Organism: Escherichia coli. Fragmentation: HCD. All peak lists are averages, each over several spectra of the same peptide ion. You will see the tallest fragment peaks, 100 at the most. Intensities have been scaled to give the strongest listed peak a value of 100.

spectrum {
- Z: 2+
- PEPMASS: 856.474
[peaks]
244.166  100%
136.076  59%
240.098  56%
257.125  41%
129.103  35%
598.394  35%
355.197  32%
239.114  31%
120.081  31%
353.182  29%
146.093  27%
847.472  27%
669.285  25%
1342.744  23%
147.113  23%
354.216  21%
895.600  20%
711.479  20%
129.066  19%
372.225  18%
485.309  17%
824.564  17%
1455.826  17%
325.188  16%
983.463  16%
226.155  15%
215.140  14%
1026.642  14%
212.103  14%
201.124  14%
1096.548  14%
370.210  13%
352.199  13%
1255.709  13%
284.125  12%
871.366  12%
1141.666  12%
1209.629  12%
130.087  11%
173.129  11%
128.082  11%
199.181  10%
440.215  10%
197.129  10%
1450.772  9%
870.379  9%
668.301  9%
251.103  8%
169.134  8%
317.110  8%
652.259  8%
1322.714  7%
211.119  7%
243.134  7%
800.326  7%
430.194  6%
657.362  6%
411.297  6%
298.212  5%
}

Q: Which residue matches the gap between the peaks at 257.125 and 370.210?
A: Delta = 113.085; match: leucine or isoleucine (L/I) (residue mass 113.084).

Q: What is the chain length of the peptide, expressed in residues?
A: 15 residues in total.

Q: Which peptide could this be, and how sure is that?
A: QQLSNDMALILLQPK
Est. probability: 99%

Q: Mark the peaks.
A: y1-H2O = 129.103 | y1-NH3 = 130.087 | y1 = 147.113 | LS-CO internal = 173.129 | LS internal = 201.124 | y2-H2O = 226.155 | b2-H2O = 239.114 | b2-NH3 = 240.098 | y2 = 244.166 | b2 = 257.125 | ALI internal = 298.212 | SND internal = 317.110 | b3-H2O = 352.199 | b3-NH3 = 353.182 | y3-H2O = 354.216 | y3-NH3 = 355.197 | b3 = 370.210 | y3 = 372.225 | ALIL internal = 411.297 | LSND internal = 430.194 | b4-NH3 = 440.215 | y4 = 485.309 | y5 = 598.394 | b6-H2O = 668.301 | b6-NH3 = 669.285 | y6 = 711.479 | b7-NH3 = 800.326 | y7 = 824.564 | precursor-H2O++ = 847.472 | b8-H2O = 870.379 | b8-NH3 = 871.366 | y8 = 895.600 | b9-H2O = 983.463 | y9 = 1026.642 | b10-H2O = 1096.548 | y10 = 1141.666 | b11-H2O = 1209.629 | y11 = 1255.709 | b12-H2O = 1322.714 | y12 = 1342.744 | b13-H2O = 1450.772 | y13 = 1455.826

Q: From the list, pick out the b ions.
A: b2 and b3.

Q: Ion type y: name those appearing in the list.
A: y1, y2, y3, y4, y5, y6, y7, y8, y9, y10, y11, y12 and y13.

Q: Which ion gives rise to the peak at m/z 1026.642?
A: m/z 1026.642 is identified as y9, representing the last 9 residues (MALILLQPK), charge 1+.

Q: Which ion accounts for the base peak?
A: That peak, m/z 244.166, is y2: the last 2 residues (PK), charge 1+.